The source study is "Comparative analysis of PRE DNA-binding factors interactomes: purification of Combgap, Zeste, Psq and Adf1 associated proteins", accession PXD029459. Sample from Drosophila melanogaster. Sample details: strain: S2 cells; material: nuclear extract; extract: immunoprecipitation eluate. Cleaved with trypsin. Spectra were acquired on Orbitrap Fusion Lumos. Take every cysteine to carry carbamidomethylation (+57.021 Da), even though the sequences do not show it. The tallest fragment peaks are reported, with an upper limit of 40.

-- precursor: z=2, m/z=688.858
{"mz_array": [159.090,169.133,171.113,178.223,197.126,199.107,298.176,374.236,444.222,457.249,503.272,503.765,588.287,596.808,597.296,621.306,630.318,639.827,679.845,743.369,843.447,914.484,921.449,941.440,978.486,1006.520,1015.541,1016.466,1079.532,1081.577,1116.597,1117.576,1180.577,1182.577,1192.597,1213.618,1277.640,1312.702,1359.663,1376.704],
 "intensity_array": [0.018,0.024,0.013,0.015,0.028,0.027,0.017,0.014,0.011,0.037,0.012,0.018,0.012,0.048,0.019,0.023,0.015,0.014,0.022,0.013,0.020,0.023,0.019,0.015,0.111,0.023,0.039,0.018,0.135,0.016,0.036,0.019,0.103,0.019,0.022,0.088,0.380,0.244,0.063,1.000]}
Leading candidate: VPTTGGETM[+15.9949]LNLK
How sure: 99%
Calculated monoisotopic mass: 1375.7017 Da
Cleavages seen: 7 of 12
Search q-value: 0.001
Order not fixed by the main ion series: G6-T8, M9-L10, N11-K13
Explained peaks: [(169.133, "a2"), (197.126, "b2"), (298.176, "b3"), (374.236, "y3"), (630.318, "y12-H2O++"), (679.845, "p-H2O++"), (743.369, "b8"), (914.484, "y9-CH4SO"), (921.449, "y8"), (978.486, "y9"), (1015.541, "y10-CH4SO"), (1079.532, "y10"), (1180.577, "y11"), (1277.640, "y12"), (1376.704, "p")]